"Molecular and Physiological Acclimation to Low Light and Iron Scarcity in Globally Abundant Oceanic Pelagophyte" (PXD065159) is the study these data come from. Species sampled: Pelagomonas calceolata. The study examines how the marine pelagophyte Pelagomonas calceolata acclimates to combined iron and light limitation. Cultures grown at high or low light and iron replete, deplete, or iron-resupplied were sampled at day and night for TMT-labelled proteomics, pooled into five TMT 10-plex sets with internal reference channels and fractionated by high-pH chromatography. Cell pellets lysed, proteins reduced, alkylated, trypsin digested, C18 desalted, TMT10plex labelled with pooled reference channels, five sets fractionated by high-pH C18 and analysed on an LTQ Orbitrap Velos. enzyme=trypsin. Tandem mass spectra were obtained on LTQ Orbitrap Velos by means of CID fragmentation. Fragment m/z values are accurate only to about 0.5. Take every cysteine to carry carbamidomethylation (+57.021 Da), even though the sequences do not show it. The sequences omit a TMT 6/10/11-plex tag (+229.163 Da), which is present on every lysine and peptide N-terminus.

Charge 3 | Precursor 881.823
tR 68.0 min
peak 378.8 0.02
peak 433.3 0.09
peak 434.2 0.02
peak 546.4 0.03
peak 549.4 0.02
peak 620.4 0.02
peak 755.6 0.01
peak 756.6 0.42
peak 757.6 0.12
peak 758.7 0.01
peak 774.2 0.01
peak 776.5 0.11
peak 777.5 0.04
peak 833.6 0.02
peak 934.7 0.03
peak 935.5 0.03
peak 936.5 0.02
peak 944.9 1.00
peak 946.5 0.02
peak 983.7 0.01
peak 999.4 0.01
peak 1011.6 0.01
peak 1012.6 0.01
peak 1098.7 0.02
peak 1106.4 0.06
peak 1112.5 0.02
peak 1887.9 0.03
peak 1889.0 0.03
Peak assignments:
y5^2 378.8
y2 433.3
y2+i 434.2
y3 546.4
b3 549.4
b4 620.4
y5 756.6
y5+i 757.6
b6 776.5
b6+i 777.5
y14^2 934.7
b15-18^2 935.5
b15^2 944.9
y7 983.7
y8 1098.7
b18^2 1106.4
b15 1887.9
b15+i 1889.0
Possible identities:
1) GYVAGVTPQEQWDNIPLIGK (probable)
Modifications: only the fixed ones; Formula: C116[13C]8H193N27[15N]2O34; Theoretical neutral mass: 2642.4474 Da; Explained intensity: 93%; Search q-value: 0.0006; Protein: Uncharacterized protein (PECAL_5P19140, A0A8J2T0D4); Neutral mass: 2642.447 Da